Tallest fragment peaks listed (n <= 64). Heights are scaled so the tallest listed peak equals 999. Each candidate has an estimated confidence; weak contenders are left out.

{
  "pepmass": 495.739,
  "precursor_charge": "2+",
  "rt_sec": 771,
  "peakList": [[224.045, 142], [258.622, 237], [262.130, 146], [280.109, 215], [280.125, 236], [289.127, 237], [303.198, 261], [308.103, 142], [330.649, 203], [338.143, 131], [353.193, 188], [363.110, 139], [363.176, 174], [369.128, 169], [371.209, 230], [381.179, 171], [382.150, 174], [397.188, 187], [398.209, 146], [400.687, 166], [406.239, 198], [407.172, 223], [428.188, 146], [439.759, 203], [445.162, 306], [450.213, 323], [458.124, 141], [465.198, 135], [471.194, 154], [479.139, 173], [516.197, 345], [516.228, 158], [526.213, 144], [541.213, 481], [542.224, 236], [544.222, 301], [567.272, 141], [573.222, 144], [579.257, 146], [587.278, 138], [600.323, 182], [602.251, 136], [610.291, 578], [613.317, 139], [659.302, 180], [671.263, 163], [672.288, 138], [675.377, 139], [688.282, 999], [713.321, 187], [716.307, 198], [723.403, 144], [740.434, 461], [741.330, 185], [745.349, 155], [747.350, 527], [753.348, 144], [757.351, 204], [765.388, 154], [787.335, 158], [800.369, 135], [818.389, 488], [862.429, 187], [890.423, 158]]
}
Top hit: TAAHC(+57.02)FVGK, probability 99%
Modifications: carbamidomethylation on C5
Chemical formula: C43H67N13O12S
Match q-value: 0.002
Precursor neutral mass: 989.463 Da
Peptide ends: one end was not made by the enzyme
Stretches of unproven order: T1-A2, G8-K9
Identified fragments:
303.198,y3
363.176,b4-H2O
369.128,int. AHC(+57.02)
381.179,b4
407.172,int. C(+57.02)FV
445.162,int. HC(+57.02)F
516.197,int. AHC(+57.02)F
541.213,b5
610.291,y5
688.282,b6
747.350,y6
787.335,b7
818.389,y7

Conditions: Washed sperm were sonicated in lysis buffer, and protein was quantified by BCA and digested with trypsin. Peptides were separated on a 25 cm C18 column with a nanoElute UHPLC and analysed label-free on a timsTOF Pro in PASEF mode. Peptides were generated by digestion with trypsin. Mass spectrometer used: timsTOF Pro.